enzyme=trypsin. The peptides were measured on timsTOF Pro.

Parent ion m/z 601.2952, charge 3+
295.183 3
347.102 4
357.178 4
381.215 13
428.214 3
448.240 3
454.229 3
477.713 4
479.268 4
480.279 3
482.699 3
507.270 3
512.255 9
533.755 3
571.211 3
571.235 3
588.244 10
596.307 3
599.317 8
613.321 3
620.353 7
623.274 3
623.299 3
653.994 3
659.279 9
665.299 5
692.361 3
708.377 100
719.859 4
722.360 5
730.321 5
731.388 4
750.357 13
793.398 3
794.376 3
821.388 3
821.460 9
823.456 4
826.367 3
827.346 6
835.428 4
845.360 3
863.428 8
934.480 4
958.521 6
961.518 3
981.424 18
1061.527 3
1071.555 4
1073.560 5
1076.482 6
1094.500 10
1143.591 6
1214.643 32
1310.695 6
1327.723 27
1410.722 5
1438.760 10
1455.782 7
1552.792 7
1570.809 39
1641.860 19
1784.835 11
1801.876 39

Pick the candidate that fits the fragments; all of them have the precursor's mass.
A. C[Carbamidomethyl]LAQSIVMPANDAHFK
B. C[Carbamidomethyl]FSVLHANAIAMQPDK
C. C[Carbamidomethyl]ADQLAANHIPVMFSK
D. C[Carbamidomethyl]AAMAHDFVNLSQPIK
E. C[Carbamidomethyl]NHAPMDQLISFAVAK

C; C[Carbamidomethyl]ADQLAANHIPVMFSK. Matched b and y ions stand at 1 for A, 2 for B, 17 for C, 3 for D and 1 for E.

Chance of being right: 0.99
Identified fragments: 347.102 b(3), 357.178 internal DQL, 381.215 y(3), 428.214 internal ADQL, 482.699 b(9)-NH3^2, 512.255 y(4), 588.244 b(5), 659.279 b(6), 708.377 y(6), 730.321 b(7), 821.460 y(7), 958.521 y(8), 981.424 b(9), 1094.500 b(10), 1143.591 y(10), 1214.643 y(11), 1310.695 y(12)-NH3, 1327.723 y(12), 1438.760 y(13)-NH3, 1455.782 y(13), 1552.792 y(14)-H2O, 1570.809 y(14), 1641.860 y(15), 1801.876 precursor